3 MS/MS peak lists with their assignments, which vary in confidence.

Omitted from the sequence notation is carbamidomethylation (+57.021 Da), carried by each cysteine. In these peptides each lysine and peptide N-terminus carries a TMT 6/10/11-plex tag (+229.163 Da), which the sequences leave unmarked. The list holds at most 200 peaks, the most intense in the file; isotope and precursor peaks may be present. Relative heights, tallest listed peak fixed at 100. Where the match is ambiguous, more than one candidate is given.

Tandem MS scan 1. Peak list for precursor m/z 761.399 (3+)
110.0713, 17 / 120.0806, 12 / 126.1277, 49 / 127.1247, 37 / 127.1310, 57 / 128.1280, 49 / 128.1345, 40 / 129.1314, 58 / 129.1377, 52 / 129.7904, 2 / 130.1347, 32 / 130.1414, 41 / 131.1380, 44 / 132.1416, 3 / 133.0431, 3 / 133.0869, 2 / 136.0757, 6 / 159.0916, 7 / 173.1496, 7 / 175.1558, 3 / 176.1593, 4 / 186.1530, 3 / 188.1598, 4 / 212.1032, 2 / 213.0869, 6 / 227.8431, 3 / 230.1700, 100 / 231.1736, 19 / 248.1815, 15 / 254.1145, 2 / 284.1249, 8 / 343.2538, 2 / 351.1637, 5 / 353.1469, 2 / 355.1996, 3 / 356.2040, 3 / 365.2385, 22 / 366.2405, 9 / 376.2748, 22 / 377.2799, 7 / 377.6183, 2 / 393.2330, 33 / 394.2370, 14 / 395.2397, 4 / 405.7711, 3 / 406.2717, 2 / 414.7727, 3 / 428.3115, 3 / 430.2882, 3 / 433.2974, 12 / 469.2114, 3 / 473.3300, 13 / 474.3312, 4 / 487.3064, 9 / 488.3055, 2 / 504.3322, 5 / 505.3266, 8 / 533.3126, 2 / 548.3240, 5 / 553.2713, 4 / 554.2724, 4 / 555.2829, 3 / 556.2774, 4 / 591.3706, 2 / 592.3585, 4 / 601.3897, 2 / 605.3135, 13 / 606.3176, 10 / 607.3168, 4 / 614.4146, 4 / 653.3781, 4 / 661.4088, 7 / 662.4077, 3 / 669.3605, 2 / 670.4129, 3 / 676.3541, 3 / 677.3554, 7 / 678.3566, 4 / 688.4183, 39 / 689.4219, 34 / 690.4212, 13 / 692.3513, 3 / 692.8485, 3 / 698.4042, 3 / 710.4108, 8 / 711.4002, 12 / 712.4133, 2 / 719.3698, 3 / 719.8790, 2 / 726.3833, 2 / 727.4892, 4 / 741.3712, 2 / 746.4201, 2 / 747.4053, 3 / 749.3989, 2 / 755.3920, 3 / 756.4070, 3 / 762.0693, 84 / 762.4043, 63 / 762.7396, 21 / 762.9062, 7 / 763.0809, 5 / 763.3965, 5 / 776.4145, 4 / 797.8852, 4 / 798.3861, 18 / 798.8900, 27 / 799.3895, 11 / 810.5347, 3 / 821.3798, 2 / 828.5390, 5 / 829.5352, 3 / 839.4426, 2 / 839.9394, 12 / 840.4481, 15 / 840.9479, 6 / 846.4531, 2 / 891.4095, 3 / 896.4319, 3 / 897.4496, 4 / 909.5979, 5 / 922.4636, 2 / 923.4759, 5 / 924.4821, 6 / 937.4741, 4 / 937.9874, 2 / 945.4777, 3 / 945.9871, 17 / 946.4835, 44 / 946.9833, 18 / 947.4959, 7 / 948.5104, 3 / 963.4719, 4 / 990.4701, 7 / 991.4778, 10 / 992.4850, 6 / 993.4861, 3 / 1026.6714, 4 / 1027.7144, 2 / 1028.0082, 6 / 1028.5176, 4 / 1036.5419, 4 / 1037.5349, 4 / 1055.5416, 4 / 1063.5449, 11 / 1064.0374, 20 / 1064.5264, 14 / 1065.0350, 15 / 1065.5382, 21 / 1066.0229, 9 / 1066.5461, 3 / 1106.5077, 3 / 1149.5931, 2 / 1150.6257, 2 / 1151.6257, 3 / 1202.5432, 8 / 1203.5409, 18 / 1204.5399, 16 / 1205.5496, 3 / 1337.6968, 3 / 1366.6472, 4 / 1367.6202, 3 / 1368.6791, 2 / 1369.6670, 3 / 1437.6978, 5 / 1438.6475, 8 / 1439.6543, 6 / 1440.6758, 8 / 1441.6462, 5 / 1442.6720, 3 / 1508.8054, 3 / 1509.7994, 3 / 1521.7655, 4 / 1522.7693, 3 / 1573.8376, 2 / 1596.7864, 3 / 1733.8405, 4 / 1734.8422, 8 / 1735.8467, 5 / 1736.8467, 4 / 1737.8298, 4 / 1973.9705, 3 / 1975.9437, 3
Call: YPDAVATWLNPDPSQK and a sodium ion in place of a proton (+21.982 Da), position not fixed by the fragments (confidence 0.40); or other (confidence 0.60)
Peak labels:
m/z 126.1277: tag reporter
m/z 127.1247: tag reporter
m/z 127.1310: tag reporter
m/z 128.1280: tag reporter
m/z 128.1345: tag reporter
m/z 129.1314: tag reporter
m/z 129.1377: tag reporter
m/z 130.1347: tag reporter
m/z 130.1414: tag reporter
m/z 131.1380: tag reporter
m/z 132.1416: tag reporter isotope
m/z 136.0757: Y immonium
m/z 159.0916: W immonium
m/z 230.1700: cleaved tag
m/z 231.1736: cleaved tag isotope
m/z 365.2385: a1
m/z 366.2405: a1 isotope
m/z 376.2748: y1
m/z 377.2799: y1 isotope
m/z 393.2330: b1
m/z 394.2370: b1 isotope
m/z 395.2397: b1 2nd isotope
m/z 487.3064: y2-NH3
m/z 488.3055: y2-NH3 isotope
m/z 504.3322: y2
m/z 591.3706: y3
m/z 605.3135: b3
m/z 606.3176: b3 isotope
m/z 607.3168: b3 2nd isotope
m/z 670.4129: y4-H2O
m/z 676.3541: b4
m/z 688.4183: y4
m/z 689.4219: y4 isotope
m/z 690.4212: y4 2nd isotope
m/z 755.3920: parent-H2O 3+
m/z 839.4426: y13 2+
m/z 846.4531: b6
m/z 945.4777: y15 2+
m/z 1149.5931: y8

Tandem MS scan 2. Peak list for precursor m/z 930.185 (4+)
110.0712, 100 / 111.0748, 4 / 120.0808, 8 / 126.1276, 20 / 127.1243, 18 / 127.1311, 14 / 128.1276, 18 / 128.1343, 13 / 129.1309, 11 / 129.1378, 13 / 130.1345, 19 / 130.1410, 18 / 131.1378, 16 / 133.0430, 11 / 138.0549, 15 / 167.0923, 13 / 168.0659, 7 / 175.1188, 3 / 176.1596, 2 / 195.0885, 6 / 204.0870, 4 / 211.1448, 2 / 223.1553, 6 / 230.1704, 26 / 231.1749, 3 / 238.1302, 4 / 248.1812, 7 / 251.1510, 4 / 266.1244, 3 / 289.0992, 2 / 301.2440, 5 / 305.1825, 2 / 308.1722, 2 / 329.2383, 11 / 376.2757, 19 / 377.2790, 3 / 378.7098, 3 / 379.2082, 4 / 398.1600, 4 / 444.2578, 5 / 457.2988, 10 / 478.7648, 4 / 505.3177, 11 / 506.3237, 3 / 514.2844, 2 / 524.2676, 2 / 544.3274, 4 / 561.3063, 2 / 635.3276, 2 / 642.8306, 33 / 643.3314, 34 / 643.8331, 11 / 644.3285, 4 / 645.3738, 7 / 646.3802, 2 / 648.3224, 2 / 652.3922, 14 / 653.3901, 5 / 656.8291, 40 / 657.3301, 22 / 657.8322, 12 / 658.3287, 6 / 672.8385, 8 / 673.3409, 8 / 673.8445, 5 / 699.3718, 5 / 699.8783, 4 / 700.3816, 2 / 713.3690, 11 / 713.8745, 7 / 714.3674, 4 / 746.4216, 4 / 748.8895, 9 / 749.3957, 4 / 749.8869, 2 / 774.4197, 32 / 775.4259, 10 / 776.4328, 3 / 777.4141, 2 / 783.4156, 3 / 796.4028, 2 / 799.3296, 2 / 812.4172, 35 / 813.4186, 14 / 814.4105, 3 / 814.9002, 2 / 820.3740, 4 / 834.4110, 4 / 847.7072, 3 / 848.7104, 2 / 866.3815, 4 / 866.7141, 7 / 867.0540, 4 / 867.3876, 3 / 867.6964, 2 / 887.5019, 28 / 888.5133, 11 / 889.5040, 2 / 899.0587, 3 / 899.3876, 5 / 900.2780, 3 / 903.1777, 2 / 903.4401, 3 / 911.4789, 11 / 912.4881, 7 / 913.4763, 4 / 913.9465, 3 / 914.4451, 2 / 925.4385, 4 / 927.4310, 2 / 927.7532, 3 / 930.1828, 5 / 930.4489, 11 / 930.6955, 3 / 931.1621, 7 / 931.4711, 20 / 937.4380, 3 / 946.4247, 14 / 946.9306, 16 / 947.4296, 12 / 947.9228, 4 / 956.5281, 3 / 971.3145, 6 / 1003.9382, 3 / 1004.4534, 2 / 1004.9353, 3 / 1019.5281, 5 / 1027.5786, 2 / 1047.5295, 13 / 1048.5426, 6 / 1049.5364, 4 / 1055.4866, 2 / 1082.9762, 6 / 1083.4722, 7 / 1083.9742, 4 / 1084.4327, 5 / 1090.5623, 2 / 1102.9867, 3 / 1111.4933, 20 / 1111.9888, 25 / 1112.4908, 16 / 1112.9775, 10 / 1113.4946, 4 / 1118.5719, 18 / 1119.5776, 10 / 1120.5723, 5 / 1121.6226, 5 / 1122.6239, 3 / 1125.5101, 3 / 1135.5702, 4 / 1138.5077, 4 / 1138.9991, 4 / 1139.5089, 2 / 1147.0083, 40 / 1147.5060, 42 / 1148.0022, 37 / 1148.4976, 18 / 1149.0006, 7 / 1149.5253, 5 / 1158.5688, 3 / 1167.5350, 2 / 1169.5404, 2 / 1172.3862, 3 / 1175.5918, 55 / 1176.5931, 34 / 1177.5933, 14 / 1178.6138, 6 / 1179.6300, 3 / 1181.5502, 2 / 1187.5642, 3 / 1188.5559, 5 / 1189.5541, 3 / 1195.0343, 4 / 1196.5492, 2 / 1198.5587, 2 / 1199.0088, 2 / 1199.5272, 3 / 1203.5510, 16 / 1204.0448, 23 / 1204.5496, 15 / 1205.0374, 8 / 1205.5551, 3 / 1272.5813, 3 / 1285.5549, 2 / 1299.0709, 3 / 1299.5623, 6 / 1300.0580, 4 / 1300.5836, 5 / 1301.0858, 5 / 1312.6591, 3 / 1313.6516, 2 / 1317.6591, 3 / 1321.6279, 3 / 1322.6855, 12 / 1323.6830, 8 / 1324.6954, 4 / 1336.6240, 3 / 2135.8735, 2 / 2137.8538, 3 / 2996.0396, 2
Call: VQSTELCAGHLAGGTDSCQGDSGGPLVCFEK + a sodium ion in place of a proton (+21.982 Da) (site open) (confidence 0.90)
Protein: Plasminogen (PLG, P00747)
Taxon: Homo sapiens
Peak labels:
m/z 110.0712: H immonium
m/z 111.0748: H immonium isotope
m/z 120.0808: F immonium
m/z 126.1276: tag reporter
m/z 127.1243: tag reporter
m/z 127.1311: tag reporter
m/z 128.1276: tag reporter
m/z 128.1343: tag reporter
m/z 129.1309: tag reporter
m/z 129.1378: tag reporter
m/z 130.1345: tag reporter
m/z 130.1410: tag reporter
m/z 131.1378: tag reporter
m/z 133.0430: C(cam) immonium
m/z 167.0923: int. GH-CO
m/z 195.0885: int. GH
m/z 211.1448: int. PL
m/z 223.1553: int. HL-CO
m/z 230.1704: cleaved tag
m/z 231.1749: cleaved tag isotope
m/z 251.1510: int. HL
m/z 266.1244: int. AGH
m/z 301.2440: a1
m/z 308.1722: int. GHL
m/z 329.2383: b1
m/z 376.2757: y1
m/z 377.2790: y1 isotope
m/z 379.2082: int. AGHL
m/z 457.2988: b2
m/z 505.3177: y2
m/z 506.3237: y2 isotope
m/z 544.3274: b3
m/z 561.3063: y7 2+
m/z 645.3738: b4
m/z 646.3802: b4 isotope
m/z 648.3224: b10-NH3 2+
m/z 652.3922: y3
m/z 653.3901: y3 isotope
m/z 656.8291: b10 2+
m/z 657.3301: b10 2+ isotope
m/z 657.8322: b10 2+ 2nd isotope
m/z 658.3287: b10 2+ 3rd isotope
m/z 713.3690: b11 2+
m/z 713.8745: b11 2+ isotope
m/z 746.4216: a5
m/z 748.8895: b12 2+
m/z 749.3957: b12 2+ isotope
m/z 774.4197: b5
m/z 775.4259: b5 isotope
m/z 776.4328: b5 2nd isotope
m/z 812.4172: y4
m/z 813.4186: y4 isotope
m/z 887.5019: b6
m/z 888.5133: b6 isotope
m/z 911.4789: y5
m/z 912.4881: y5 isotope
m/z 913.9465: b16 2+
m/z 914.4451: b16 2+ isotope
m/z 930.1828: parent 4+
m/z 937.4380: y15-H2O 2+
m/z 946.4247: y15 2+
m/z 946.9306: y15 2+ isotope
m/z 947.4296: y15 2+ 2nd isotope
m/z 947.9228: y15 2+ 3rd isotope
m/z 1003.9382: y16 2+
m/z 1047.5295: b7
m/z 1082.9762: y18 2+
m/z 1083.4722: y18 2+ isotope
m/z 1083.9742: y18 2+ 2nd isotope
m/z 1102.9867: y19-NH3 2+
m/z 1111.4933: y19 2+
m/z 1111.9888: y19 2+ isotope
m/z 1112.4908: y19 2+ 2nd isotope
m/z 1118.5719: b8
m/z 1119.5776: b8 isotope
m/z 1120.5723: b8 2nd isotope
m/z 1121.6226: y7
m/z 1122.6239: y7 isotope
m/z 1138.5077: y20-NH3 2+
m/z 1147.0083: y20 2+
m/z 1147.5060: y20 2+ isotope
m/z 1148.0022: y20 2+ 2nd isotope
m/z 1148.4976: y20 2+ 3rd isotope
m/z 1158.5688: b9-NH3
m/z 1175.5918: b9
m/z 1176.5931: b9 isotope
m/z 1177.5933: b9 2nd isotope
m/z 1195.0343: y21-NH3 2+
m/z 1203.5510: y21 2+
m/z 1204.0448: y21 2+ isotope
m/z 1204.5496: y21 2+ 2nd isotope
m/z 1299.0709: b24 2+
m/z 1299.5623: b24 2+ isotope
m/z 1300.0580: b24 2+ 2nd isotope
m/z 1300.5836: y23 2+
m/z 1301.0858: y23 2+ isotope
m/z 1312.6591: b10
m/z 1313.6516: b10 isotope
m/z 1322.6855: y10
m/z 1323.6830: y10 isotope
m/z 1324.6954: y10 2nd isotope

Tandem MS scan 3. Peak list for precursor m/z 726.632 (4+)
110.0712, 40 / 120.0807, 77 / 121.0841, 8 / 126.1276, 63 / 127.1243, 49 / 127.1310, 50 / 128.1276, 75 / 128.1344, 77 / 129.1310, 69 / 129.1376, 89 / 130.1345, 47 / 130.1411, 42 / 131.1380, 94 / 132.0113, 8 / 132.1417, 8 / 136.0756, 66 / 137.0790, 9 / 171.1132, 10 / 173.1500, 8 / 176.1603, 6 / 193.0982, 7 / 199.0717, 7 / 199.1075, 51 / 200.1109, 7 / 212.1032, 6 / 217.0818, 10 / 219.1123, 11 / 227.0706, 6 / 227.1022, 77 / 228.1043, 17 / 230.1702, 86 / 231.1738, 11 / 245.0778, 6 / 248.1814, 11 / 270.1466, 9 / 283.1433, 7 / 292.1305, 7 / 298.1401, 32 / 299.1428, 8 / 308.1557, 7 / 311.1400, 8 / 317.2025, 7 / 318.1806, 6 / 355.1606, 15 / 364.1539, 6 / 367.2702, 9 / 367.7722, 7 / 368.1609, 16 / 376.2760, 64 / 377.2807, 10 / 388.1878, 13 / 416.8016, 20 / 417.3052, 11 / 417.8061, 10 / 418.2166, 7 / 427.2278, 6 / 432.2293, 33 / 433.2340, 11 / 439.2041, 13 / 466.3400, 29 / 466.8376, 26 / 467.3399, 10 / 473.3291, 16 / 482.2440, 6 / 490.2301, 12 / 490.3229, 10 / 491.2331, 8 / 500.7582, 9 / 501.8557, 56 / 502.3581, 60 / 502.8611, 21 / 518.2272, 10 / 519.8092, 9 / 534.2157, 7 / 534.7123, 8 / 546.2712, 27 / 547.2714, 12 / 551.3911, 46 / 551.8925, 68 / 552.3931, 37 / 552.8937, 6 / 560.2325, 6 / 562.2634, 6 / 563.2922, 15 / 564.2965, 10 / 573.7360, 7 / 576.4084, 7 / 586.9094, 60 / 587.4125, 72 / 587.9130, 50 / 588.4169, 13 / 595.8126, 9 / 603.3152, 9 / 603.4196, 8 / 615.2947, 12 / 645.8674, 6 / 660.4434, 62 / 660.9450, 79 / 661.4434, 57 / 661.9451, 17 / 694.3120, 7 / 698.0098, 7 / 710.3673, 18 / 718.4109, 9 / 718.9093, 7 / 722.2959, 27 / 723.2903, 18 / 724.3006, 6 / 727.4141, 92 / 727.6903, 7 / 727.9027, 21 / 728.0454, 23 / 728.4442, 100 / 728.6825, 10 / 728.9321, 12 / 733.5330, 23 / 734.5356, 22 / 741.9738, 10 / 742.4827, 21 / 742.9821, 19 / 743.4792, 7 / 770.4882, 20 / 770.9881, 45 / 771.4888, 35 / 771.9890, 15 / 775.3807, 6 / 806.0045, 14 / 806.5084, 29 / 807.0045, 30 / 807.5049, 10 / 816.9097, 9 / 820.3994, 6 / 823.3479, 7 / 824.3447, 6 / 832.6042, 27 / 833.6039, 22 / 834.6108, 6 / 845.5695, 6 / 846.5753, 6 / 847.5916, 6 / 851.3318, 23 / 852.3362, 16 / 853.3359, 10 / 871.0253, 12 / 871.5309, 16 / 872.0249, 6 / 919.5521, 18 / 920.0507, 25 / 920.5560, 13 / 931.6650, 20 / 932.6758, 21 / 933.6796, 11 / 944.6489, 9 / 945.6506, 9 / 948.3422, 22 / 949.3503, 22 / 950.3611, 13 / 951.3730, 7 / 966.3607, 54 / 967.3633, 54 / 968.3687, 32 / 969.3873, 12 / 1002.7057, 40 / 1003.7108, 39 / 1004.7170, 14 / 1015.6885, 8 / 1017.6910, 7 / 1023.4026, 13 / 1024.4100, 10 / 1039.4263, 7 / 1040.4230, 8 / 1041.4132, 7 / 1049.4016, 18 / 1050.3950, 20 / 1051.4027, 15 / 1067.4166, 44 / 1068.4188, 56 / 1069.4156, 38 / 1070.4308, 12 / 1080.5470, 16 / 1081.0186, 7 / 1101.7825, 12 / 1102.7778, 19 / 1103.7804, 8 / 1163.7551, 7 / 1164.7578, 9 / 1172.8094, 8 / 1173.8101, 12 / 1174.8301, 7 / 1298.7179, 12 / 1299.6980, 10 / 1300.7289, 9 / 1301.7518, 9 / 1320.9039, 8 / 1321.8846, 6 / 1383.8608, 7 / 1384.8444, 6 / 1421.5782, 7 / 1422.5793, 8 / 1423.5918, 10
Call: SDNCEDTPEAGYFAIAVVKK picked at isotope +2 (confidence 0.55); or SDN[Deamidated]CEDTPEAGYFAIAVVKK picked at isotope +1 (confidence 0.25); or other (confidence 0.20)
Peak labels, taking the likeliest candidate:
m/z 120.0807: F immonium
m/z 121.0841: F immonium isotope
m/z 126.1276: tag reporter
m/z 127.1243: tag reporter
m/z 127.1310: tag reporter
m/z 128.1276: tag reporter
m/z 128.1344: tag reporter
m/z 129.1310: tag reporter
m/z 129.1376: tag reporter
m/z 130.1345: tag reporter
m/z 130.1411: tag reporter
m/z 131.1380: tag reporter
m/z 132.1417: tag reporter isotope
m/z 136.0756: Y immonium
m/z 137.0790: Y immonium isotope
m/z 230.1702: cleaved tag
m/z 231.1738: cleaved tag isotope
m/z 292.1305: int. AGY
m/z 298.1401: int. PEA
m/z 299.1428: int. PEA isotope
m/z 317.2025: b1
m/z 355.1606: int. PEAG
m/z 367.2702: y2 2+
m/z 367.7722: y2 2+ isotope
m/z 368.1609: int. GYF
m/z 376.2760: y1
m/z 377.2807: y1 isotope
m/z 416.8016: y3 2+
m/z 417.3052: y3 2+ isotope
m/z 417.8061: y3 2+ 2nd isotope
m/z 432.2293: b2
m/z 433.2340: b2 isotope
m/z 466.3400: y4 2+
m/z 466.8376: y4 2+ isotope
m/z 467.3399: y4 2+ 2nd isotope
m/z 501.8557: y5 2+
m/z 502.3581: y5 2+ isotope
m/z 502.8611: y5 2+ 2nd isotope
m/z 518.2272: int. PEAGY
m/z 546.2712: b3
m/z 547.2714: b3 isotope
m/z 733.5330: y2
m/z 734.5356: y2 isotope
m/z 832.6042: y3
m/z 833.6039: y3 isotope
m/z 834.6108: y3 2nd isotope
m/z 931.6650: y4
m/z 932.6758: y4 isotope
m/z 933.6796: y4 2nd isotope
m/z 1002.7057: y5
m/z 1003.7108: y5 isotope
m/z 1004.7170: y5 2nd isotope

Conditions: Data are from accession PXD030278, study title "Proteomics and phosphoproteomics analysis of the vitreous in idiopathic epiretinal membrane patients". The sample is from Homo sapiens. Recorded for this sample: material: vitreous humor. Protein digestion was performed with trypsin. Which instrument and fragmentation? Orbitrap Exploris 480 and HCD.